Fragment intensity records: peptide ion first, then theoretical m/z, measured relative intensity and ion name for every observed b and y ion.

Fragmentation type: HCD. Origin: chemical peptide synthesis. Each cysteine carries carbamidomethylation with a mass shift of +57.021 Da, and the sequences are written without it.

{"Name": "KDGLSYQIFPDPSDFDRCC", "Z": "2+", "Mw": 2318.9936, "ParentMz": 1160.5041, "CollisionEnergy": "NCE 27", "peak_mz": [495.1802, 664.3301, 757.2756, 792.3887, 905.4727, 1038.9431, 1052.5411, 1056.3873, 1264.6208, 1268.4670, 1415.5355, 1528.6195], "int": [19, 6, 12, 12, 31, 6, 44, 100, 62, 56, 31, 6], "assignment": ["y3", "b6", "y5", "b7", "b8", "y17^2", "b9", "y8", "b11", "y10", "y11", "y12"]}

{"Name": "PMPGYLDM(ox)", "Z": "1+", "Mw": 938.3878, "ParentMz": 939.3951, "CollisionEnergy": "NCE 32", "peak_mz": [166.0532, 229.1005, 281.0802, 383.1747, 394.1642, 557.2276, 614.2490, 659.3221, 711.3018, 774.3491, 842.3423], "int": [13, 13, 23, 5, 16, 8, 3, 5, 100, 3, 7], "assignment": ["y1", "b2", "y2", "b4", "y3", "y4", "y5", "b6", "y6", "b7", "y7"]}

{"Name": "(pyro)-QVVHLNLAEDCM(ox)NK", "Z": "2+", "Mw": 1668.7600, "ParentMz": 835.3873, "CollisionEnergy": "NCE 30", "peak_mz": [147.1128, 261.1557, 310.1761, 408.1911, 429.7452, 447.2350, 494.2665, 560.3191, 568.2218, 674.3621, 680.8029, 683.2487, 730.3370, 787.4461, 812.2913, 858.4832, 883.3284, 987.5258, 996.4125, 1102.5527, 1110.4554, 1223.5394, 1262.5834, 1360.5984, 1409.6188, 1459.6669, 1523.6617], "int": [8, 16, 1, 8, 2, 100, 1, 37, 22, 37, 40, 12, 8, 29, 12, 17, 23, 13, 12, 19, 33, 20, 6, 2, 3, 2, 2], "assignment": ["y1", "y2", "b3", "y3", "b8^2", "b4", "b9^2", "b5", "y4", "b6", "y11^2", "y5", "y12^2", "b7", "y6", "b8", "y7", "b9", "y8", "b10", "y9", "y10", "b11", "y11", "b12", "y12", "b13"]}

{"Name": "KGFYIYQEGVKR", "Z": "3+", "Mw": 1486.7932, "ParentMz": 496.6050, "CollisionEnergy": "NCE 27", "peak_mz": [175.1190, 230.1555, 440.2378, 459.3038, 496.2554, 578.3115, 588.3464, 609.3395, 651.8457, 680.3564, 716.4050, 772.4028, 879.4683], "int": [1, 2, 2, 6, 100, 3, 6, 7, 1, 7, 4, 2, 2], "assignment": ["y1", "y4^2", "y7^2", "y4", "b4", "y9^2", "y5", "b5", "y10^2", "y11^2", "y6", "b6", "y7"]}

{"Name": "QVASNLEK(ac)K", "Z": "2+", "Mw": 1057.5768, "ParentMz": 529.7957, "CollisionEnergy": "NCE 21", "peak_mz": [147.1128, 228.1343, 299.1714, 317.2183, 380.7136, 386.2034, 416.2322, 446.2609, 465.7664, 559.3450, 673.3879, 760.4199, 831.4570, 930.5255], "int": [21, 43, 11, 27, 20, 2, 41, 32, 3, 30, 31, 45, 100, 2], "assignment": ["y1", "b2", "b3", "y2", "y6^2", "b4", "y7^2", "y3", "y8^2", "y4", "y5", "y6", "y7", "y8"]}

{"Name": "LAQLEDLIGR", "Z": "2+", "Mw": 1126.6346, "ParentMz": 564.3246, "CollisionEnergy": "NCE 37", "peak_mz": [175.1190, 185.1284, 232.1404, 313.1870, 345.2245, 426.2711, 458.3085, 573.3355, 670.3406, 702.3781, 815.4622, 943.5208, 1014.5579], "int": [19, 36, 46, 38, 30, 2, 81, 63, 1, 97, 100, 28, 24], "assignment": ["y1", "b2", "y2", "b3", "y3", "b4", "y4", "y5", "b6", "y6", "y7", "y8", "y9"]}

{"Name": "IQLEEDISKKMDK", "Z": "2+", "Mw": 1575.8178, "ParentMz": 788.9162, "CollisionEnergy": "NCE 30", "peak_mz": [147.1128, 242.1499, 355.2340, 484.2766, 613.3192, 668.3448, 728.3461, 1093.5558, 1222.5984, 1335.6825], "int": [8, 100, 18, 12, 2, 1, 4, 28, 24, 38], "assignment": ["y1", "b2", "b3", "b4", "b5", "y11^2", "b6", "y9", "y10", "y11"]}

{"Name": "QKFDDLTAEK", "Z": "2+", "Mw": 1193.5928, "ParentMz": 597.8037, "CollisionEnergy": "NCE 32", "peak_mz": [147.1128, 257.1608, 276.1554, 347.1925, 404.2292, 448.2402, 469.7269, 533.7744, 561.3243, 676.3512, 791.3781, 919.4520, 938.4465, 1048.4945, 1066.5415], "int": [38, 2, 18, 31, 5, 29, 2, 15, 28, 28, 45, 1, 100, 4, 6], "assignment": ["y1", "b2", "y2", "y3", "b3", "y4", "y8^2", "y9^2", "y5", "y6", "y7", "b8", "y8", "b9", "y9"]}